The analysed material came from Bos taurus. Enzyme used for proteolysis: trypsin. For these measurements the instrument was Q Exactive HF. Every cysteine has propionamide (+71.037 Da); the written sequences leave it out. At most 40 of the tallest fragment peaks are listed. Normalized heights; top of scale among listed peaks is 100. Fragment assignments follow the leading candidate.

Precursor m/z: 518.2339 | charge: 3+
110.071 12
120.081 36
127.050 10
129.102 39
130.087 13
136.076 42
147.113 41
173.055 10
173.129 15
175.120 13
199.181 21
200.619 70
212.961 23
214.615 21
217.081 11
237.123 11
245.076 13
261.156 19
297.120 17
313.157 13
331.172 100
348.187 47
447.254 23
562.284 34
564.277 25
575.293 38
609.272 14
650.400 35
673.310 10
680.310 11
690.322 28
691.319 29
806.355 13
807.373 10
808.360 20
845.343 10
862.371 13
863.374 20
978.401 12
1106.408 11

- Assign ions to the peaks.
  147.11 [y1+ +K], 261.16 [y2+ +N], 348.19 [y3+ +S], 447.25 [y4+ +V], 562.28 [y5+ +D], 691.32 [y6+ +E], 806.36 [y7+ +D], 863.37 [y8+ +G], 978.40 [y9+ +D], 331.17 [b3+ +RSS], 214.62 [b4++ +P], 575.29 [b5+ +F], 690.32 [b6+ +D], 862.37 [b8+ +GD], 129.10 [y1-H2O+], 130.09 [y1-NH3+], 673.31 [y6-H2O+], 845.34 [b8-NH3+], 173.06 [internal DG], 217.08 [internal DE-CO], 245.08 [internal DE], 120.08 [immonium F]

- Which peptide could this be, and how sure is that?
  RSSPFDGDEDVSNK 0.99